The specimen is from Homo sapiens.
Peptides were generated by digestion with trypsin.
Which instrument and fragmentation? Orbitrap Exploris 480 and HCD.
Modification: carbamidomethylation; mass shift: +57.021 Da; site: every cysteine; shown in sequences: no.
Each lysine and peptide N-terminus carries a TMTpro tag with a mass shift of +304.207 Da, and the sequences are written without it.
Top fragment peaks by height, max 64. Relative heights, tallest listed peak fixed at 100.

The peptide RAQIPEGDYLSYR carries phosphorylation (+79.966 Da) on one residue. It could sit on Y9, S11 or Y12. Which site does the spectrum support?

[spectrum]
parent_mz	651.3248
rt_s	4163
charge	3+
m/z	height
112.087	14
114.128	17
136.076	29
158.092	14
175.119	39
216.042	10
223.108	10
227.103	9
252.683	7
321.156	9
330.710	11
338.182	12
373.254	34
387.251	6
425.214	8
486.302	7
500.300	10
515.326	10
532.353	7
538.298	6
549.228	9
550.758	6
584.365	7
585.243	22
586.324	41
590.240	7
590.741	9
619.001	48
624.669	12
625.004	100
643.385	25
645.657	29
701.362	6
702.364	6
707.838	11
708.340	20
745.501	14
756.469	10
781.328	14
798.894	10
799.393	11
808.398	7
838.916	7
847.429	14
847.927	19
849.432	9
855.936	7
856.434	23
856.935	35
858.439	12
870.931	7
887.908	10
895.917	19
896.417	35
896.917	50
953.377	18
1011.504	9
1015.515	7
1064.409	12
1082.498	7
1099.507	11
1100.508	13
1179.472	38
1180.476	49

The modification is placed on Y9, which gives RAQIPEGDY[Phospho]LSYR. The signal assigned to y3 at 425.214, y4 at 538.298 and b9 2+ at 707.838 is compatible with Y9 and not with S11. y2 at 338.182, y3 at 425.214 and b9 2+ at 707.838 can be matched with the modification on Y9, but not with it on Y12.

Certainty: 0.99
Ions assigned: Imm-R-NH3 at 112.087 | Imm-Y at 136.076 | y1-NH3 at 158.092 | y1 at 175.119 | Imm-Y(ph) at 216.042 | y2-NH3 at 321.156 | b3 2+ at 330.710 | y2 at 338.182 | b4 2+ at 387.251 | y3 at 425.214 | b6 2+ at 500.300 | b2-NH3 at 515.326 | b2 at 532.353 | y4 at 538.298 | b8 2+ at 586.324 | y9 2+ at 590.240 | y9 2+ iso1 at 590.741 | b3-NH3 at 643.385 | b9 2+ at 707.838 | b4-NH3 at 756.469 | y5 at 781.328 | b11-H2O 2+ at 798.894 | b11-H2O 2+ iso1 at 799.393 | y7 at 953.377 | y8-H2O at 1064.409 | y9 at 1179.472 | y9 iso1 at 1180.476